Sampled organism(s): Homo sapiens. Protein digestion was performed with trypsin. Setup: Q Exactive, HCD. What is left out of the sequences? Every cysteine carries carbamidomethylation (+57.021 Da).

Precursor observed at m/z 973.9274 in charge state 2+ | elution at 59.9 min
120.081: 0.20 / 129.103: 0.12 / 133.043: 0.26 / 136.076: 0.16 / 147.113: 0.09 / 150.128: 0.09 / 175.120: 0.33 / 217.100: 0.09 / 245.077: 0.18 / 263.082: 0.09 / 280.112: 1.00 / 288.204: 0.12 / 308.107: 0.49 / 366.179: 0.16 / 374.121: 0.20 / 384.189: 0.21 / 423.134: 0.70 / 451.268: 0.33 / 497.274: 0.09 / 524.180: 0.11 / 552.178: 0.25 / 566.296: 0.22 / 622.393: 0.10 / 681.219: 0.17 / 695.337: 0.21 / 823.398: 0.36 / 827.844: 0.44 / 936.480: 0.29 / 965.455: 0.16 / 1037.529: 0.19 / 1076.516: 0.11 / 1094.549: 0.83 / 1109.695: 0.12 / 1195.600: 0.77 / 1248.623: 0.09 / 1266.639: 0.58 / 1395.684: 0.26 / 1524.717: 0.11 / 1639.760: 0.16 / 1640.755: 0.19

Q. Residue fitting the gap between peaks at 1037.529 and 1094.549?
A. The spacing of 57.020 matches glycine (G), whose residue mass is 57.021.

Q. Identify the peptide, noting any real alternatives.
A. CFDEEATGTIQEDYLR (99%)

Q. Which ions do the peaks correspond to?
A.
y1 175.120
y2 288.204
y3 451.268
y4 566.296
y5 695.337
y6 823.398
y7 936.480
y8 1037.529
y9 1094.549
y10 1195.600
y11 1266.639
y12 1395.684
y13 1524.717
y14 1639.760
b2 308.107
b3 423.134
b4 552.178
b5 681.219
y11-H2O 1248.623
a1 133.043
a2 280.112
a4 524.180
DE internal 245.077
DEE internal 374.121
immonium F 120.081
immonium Y 136.076
y14 M+1 1640.755

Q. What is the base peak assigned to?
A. Ion: a2. m/z: 280.112. Corresponds to the first 2 residues (CF), charge 1+, minus CO.